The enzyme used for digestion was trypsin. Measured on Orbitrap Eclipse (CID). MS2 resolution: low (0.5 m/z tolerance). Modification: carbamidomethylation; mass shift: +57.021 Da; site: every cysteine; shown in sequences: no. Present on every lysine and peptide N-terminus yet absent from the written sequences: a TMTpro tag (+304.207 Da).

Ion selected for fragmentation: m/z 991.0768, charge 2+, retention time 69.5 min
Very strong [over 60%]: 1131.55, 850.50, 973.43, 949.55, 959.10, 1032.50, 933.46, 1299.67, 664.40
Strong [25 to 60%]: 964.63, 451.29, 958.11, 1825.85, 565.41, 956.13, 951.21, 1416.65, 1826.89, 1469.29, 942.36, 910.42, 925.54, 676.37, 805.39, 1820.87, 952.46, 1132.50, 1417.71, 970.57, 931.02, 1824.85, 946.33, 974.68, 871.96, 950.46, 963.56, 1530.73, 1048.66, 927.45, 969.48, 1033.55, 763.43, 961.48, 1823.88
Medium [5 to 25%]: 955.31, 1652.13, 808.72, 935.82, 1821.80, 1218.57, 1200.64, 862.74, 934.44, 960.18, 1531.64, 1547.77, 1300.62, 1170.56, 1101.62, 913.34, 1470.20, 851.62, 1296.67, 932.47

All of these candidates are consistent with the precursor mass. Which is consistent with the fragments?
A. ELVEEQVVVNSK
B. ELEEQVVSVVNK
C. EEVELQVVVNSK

Candidate B: ELEEQVVSVVNK. In terms of matched b and y ions, the counts are 7 for A, 16 for B and 7 for C.

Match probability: 99%
Ions assigned: y1 +K = 451.29, y2 +N = 565.41, y3 +V = 664.40, y4 +V = 763.43, y5 +S = 850.50, y6 +V = 949.55, y7 +V = 1048.66, y11 = 1547.77, b3 +ELE = 676.37, b4 +E = 805.39, b5 +Q = 933.46, b6 +V = 1032.50, b7 +V = 1131.55, b8 +S = 1218.57, b10 +VV = 1416.65, b11 +N = 1530.73, y6-NH3 = 932.47, b8-H2O = 1200.64, b9-H2O = 1299.67, y5 isotope = 851.62, b5 isotope = 934.44, y6 isotope = 950.46, b6 isotope = 1033.55, b7 isotope = 1132.50, b11 isotope = 1531.64